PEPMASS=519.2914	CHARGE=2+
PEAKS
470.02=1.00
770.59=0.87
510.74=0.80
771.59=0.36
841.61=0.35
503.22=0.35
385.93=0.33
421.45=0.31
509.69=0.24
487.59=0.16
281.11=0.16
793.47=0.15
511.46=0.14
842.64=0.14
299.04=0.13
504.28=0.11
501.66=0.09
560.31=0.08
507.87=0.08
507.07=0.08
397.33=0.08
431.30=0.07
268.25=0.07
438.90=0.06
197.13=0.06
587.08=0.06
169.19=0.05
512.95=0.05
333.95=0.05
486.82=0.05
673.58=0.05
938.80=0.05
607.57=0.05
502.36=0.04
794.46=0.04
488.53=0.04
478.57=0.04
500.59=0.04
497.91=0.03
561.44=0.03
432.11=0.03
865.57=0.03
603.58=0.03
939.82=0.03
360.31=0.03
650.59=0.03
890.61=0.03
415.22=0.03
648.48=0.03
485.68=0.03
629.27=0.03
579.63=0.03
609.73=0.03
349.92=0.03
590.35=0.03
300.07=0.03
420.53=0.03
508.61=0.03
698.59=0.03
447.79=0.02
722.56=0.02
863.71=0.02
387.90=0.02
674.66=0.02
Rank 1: VPAPIEAGQR
Posterior probability: 99%
Modifications: none; Formula: C45H76N14O14; Calculated monoisotopic mass: 1036.5665 Da; Precursor error: +1.6 ppm; Bond coverage: 6 of 9; Protein: Elongation factor Tu (SELMODRAFT_153081, D8S6G0); Position in protein: 367-376; Species: Selaginella moellendorffii; Neutral mass: 1036.568 Da; Residues the ladder does not order: P4-I5, G8-R10
Peak assignments: 169.19 -> a2, 197.13 -> b2, 268.25 -> b3, 281.11 -> y5²⁺, 360.31 -> y3, 385.93 -> y7²⁺, 421.45 -> y8²⁺, 431.30 -> y4, 470.02 -> y9²⁺, 510.74 -> parent-H2O²⁺, 560.31 -> y5, 561.44 -> y5 M+1, 770.59 -> y7, 771.59 -> y7 M+1, 841.61 -> y8, 842.64 -> y8 M+1

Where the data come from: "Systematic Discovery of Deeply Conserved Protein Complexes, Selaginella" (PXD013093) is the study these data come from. The sample originates from Selaginella moellendorffii. Sample conditions: run type: fraction series; material: green tissue; extract: native protein extract, size exclusion chromatography; fraction: SEC fraction 06. Digestion was done with trypsin. Instrument = Orbitrap Fusion Lumos. Fragment m/z values are accurate only to about 0.5.